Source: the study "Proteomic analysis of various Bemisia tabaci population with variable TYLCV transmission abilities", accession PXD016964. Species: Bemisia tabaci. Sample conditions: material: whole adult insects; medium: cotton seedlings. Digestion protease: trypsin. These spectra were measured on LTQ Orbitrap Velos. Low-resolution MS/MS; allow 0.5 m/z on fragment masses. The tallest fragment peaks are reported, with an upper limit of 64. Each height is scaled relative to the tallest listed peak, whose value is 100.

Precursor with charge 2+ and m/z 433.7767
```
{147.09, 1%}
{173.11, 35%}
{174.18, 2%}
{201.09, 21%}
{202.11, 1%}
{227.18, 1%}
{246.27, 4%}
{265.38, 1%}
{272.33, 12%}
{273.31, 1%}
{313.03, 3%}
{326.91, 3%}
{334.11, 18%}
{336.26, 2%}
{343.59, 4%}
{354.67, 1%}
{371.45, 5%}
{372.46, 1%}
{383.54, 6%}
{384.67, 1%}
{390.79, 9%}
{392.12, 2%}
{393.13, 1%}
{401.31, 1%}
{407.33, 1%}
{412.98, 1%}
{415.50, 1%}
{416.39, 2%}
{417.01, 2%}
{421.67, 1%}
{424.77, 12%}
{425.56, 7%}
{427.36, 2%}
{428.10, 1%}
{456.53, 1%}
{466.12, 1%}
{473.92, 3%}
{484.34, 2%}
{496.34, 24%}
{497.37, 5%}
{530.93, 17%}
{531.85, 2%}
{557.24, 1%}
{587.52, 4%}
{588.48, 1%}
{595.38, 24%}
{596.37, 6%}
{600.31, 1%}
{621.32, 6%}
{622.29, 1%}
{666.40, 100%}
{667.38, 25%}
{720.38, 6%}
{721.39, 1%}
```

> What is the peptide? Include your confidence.
  SLAVLHVK - 99%

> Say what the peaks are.
246.27 y2 +VK, 496.34 y4 +LH, 595.38 y5 +V, 666.40 y6 +A, 334.11 y6 2+, 201.09 b2 +SL, 272.33 b3 +A, 484.34 b5 +VL, 621.32 b6 +H, 720.38 b7 +V, 173.11 a2, 424.77 precursor-H2O 2+, 497.37 y4 M+1, 596.37 y5 M+1, 622.29 b6 M+1, 667.38 y6 M+1, 721.39 b7 M+1

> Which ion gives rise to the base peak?
At m/z 666.40: y6, corresponding to the last 6 residues (AVLHVK), charge 1+.